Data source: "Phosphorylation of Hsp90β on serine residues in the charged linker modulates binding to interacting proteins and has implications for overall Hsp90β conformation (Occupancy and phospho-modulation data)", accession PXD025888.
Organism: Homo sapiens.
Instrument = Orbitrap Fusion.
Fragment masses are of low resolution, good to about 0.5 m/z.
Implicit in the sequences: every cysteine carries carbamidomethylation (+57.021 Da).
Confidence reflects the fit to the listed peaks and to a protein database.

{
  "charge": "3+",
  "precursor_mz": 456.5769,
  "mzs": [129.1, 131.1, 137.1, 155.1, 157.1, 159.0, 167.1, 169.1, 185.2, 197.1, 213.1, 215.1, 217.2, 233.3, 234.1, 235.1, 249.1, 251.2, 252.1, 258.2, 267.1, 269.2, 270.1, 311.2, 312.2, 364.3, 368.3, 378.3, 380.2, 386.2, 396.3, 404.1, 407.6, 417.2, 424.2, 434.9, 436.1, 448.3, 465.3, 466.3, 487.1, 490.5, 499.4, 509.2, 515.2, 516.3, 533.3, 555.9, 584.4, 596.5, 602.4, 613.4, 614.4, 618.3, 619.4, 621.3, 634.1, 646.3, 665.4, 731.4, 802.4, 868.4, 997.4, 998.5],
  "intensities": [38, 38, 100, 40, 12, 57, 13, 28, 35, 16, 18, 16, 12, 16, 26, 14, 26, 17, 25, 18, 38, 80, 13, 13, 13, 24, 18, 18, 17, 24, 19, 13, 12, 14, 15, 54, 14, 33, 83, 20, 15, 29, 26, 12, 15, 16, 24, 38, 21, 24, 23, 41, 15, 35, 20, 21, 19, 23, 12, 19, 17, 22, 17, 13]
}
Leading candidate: TGVIEHEHPVNK(+8)
Certainty: 99%
Mods: a heavy SILAC label on K12 | Molecular formula: C53[13C]6H94N16[15N]2O19 | Precursor mass error: +0.3 ppm | Intensity explained: 49% | Bond coverage: 11 of 11 | Protein: Disabled homolog 2 (DAB2, P98082)
Identified fragments:
| m/z | ion |
|---|---|
| 155.1 | y1 |
| 269.2 | y2 |
| 368.3 | y3 |
| 465.3 | y4 |
| 233.3 | y4^2 |
| 602.4 | y5 |
| 731.4 | y6 |
| 868.4 | y7 |
| 434.9 | y7^2 |
| 997.4 | y8 |
| 499.4 | y8^2 |
| 555.9 | y9^2 |
| 634.1 | y11^2 |
| 159.0 | b2 |
| 258.2 | b3 |
| 137.1 | y1-H2O |
| 251.2 | y2-H2O |
| 252.1 | y2-NH3 |
| 448.3 | y4-NH3 |
| 584.4 | y5-H2O |
| 131.1 | a2 |
| 466.3 | y4 iso1 |
| 998.5 | y8 iso1 |